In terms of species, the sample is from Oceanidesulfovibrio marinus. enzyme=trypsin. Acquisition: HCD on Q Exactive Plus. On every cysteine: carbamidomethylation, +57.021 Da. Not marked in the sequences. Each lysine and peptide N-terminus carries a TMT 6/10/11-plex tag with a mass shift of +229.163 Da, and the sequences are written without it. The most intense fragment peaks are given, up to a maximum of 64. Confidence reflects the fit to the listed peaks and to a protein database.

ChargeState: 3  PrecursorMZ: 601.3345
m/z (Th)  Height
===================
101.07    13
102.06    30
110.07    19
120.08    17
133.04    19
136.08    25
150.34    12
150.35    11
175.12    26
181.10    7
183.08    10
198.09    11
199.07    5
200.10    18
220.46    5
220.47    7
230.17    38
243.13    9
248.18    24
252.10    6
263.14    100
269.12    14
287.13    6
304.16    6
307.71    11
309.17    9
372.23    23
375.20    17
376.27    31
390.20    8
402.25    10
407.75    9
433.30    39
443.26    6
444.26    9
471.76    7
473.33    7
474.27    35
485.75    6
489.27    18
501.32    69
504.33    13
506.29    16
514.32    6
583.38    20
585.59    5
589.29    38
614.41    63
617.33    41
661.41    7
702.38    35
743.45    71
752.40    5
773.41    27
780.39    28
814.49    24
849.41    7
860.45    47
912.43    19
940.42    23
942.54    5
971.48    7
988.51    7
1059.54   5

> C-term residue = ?
R, that is, arginine.

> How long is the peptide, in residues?
Residues: 15.

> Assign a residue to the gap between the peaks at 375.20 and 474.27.
The match is valine (V): gap 99.07, residue mass 99.07.

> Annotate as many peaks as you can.
101.07 Q immonium | 102.06 E immonium | 175.12 y1 | 200.10 int AQ | 230.17 cleaved tag | 243.13 int IE | 287.13 y2-NH3 | 304.16 y2 | 375.20 y3 | 402.25 b2 | 473.33 a3 | 474.27 y4 | 485.75 y9-H2O++ | 501.32 b3 | 589.29 y5 | 614.41 b4 | 702.38 y6 | 743.45 b5 | 773.41 y7 | 814.49 b6 | 860.45 y8 | 942.54 b7 | 971.48 y9-NH3 | 988.51 y9 | 1059.54 y10

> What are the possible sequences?
ATVIEAQSALDVAER [confident]

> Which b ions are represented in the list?
b2, b3, b4, b5, b6 and b7.

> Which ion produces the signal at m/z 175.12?
m/z 175.12 represents y1, namely the last residue (R), charge 1+.

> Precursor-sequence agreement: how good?
Theoretical m/z 601.3334; mass error +1.8 ppm.